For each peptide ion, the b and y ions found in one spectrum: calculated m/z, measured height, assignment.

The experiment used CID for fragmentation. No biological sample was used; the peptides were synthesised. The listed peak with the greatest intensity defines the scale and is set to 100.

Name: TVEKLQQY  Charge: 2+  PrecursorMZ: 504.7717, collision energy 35
{827.46, 100} <b7>,
{699.40, 54} <b6>,
{182.08, 46} <y1>,
{414.23, 43} <b7++>,
{310.14, 25} <y2>,
{350.21, 7} <b6++>,
{808.42, 3} <y6>,
{201.12, 2} <b2>,
{404.71, 2} <y6++>,
{454.25, 2} <y7++>,
{340.19, 1} <y5++>

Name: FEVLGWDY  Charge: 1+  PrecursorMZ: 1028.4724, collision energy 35
{732.37, 100} <b6>,
{847.40, 90} <b7>,
{653.29, 46} <y5>,
{752.36, 30} <y6>,
{376.19, 20} <b3>,
{546.29, 16} <b5>,
{489.27, 15} <b4>,
{540.21, 8} <y4>,
{483.19, 7} <y3>,
{881.40, 2} <y7>,
{297.11, 1} <y2>

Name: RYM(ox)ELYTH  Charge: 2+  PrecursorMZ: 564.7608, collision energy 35
{533.27, 100} <y4>,
{973.44, 43} <b7>,
{872.40, 25} <b6>,
{257.12, 11} <y2>,
{709.33, 10} <b5>,
{596.25, 7} <b4>,
{420.19, 5} <y3>,
{487.23, 4} <b7++>,
{809.35, 2} <y6>,
{972.41, 2} <y7>,
{467.21, 1} <b3>

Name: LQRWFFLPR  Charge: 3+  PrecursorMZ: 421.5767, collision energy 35
{511.29, 100} <y7++>,
{532.32, 98} <y4>,
{575.32, 77} <y8++>,
{385.26, 56} <y3>,
{366.20, 54} <b5++>,
{272.17, 53} <y2>,
{439.74, 41} <b6++>,
{496.28, 19} <b7++>,
{266.67, 13} <y4++>,
{292.67, 12} <b4++>,
{731.40, 11} <b5>,
{242.15, 10} <b2>,
{584.33, 8} <b4>,
{340.20, 7} <y5++>,
{679.39, 7} <y5>,
{878.47, 6} <b6>,
{398.25, 4} <b3>,
{175.12, 3} <y1>,
{193.13, 2} <y3++>,
{199.63, 2} <b3++>,
{544.81, 2} <b8++>

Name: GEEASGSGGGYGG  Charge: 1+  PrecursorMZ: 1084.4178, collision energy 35
{952.36, 100} <b11>,
{698.27, 46} <y9>,
{1009.39, 31} <b12>,
{611.24, 26} <y8>,
{898.35, 26} <y11>,
{769.31, 23} <y10>,
{789.30, 17} <b10>,
{554.22, 13} <y7>,
{618.24, 11} <b7>,
{675.26, 6} <b8>,
{732.28, 4} <b9>,
{531.20, 1} <b6>

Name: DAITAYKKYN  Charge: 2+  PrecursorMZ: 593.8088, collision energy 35
{500.78, 100} <y8++>,
{536.30, 100} <y9++>,
{887.46, 96} <y7>,
{444.23, 75} <y7++>,
{786.41, 75} <y6>,
{715.38, 71} <y5>,
{527.78, 67} <b9++>,
{552.31, 38} <y4>,
{300.16, 33} <b3>,
{401.20, 25} <b4>,
{891.49, 25} <b8>,
{187.07, 21} <b2>,
{424.22, 17} <y3>,
{296.12, 12} <y2>,
{472.24, 12} <b5>,
{635.30, 12} <b6>,
{1054.56, 12} <b9>,
{358.19, 8} <y5++>,
{446.25, 8} <b8++>

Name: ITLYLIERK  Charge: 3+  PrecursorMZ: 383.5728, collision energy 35
{467.79, 100} <y7++>,
{518.31, 100} <y8++>,
{215.14, 20} <b2>,
{411.25, 6} <y6++>,
{432.26, 4} <y3>,
{152.11, 3} <y2++>,
{303.21, 3} <y2>,
{216.63, 2} <y3++>,
{545.34, 2} <y4>,
{604.37, 2} <b5>,
{658.42, 2} <y5>,
{273.17, 1} <y4++>,
{491.29, 1} <b4>

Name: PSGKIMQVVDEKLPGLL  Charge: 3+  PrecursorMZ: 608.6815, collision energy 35
{846.97, 100} <b16++>,
{713.39, 43} <b13++>,
{884.51, 40} <y8>,
{790.43, 35} <b15++>,
{528.28, 30} <b10++>,
{470.77, 26} <b9++>,
{421.23, 24} <b8++>,
{791.97, 21} <y14++>,
{399.26, 20} <y4>,
{592.80, 20} <b11++>,
{742.39, 18} <b7>,
{769.48, 17} <y7>,
{863.99, 16} <y16++>,
{841.46, 15} <b8>,
{983.58, 15} <y9>,
{820.48, 12} <y15++>,
{640.44, 10} <y6>,
{656.85, 10} <b12++>,
{512.34, 9} <y5>,
{727.92, 9} <y13++>,
{492.29, 8} <y9++>,
{541.83, 8} <y10++>,
{483.29, 6} <b5>,
{761.92, 6} <b14++>,
{245.19, 5} <y2>,
{940.53, 5} <b9>,
{370.21, 4} <b4>,
{371.70, 4} <b7++>,
{614.33, 3} <b6>,
{671.38, 3} <y12++>,
{242.11, 2} <b3>,
{442.76, 2} <y8++>,
{1082.65, 2} <y10>,
{185.09, 1} <b2>,
{302.21, 1} <y3>,
{385.24, 1} <y7++>,
{1055.56, 1} <b10>,
{1184.60, 1} <b11>

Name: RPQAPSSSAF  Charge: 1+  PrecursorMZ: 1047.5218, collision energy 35
{882.44, 100} <b9>,
{891.42, 41} <y9>,
{595.27, 38} <y6>,
{666.31, 29} <y7>,
{453.26, 15} <b4>,
{724.37, 15} <b7>,
{794.37, 14} <y8>,
{382.22, 11} <b3>,
{811.41, 11} <b8>,
{637.34, 9} <b6>,
{411.19, 4} <y4>,
{324.16, 2} <y3>,
{550.31, 2} <b5>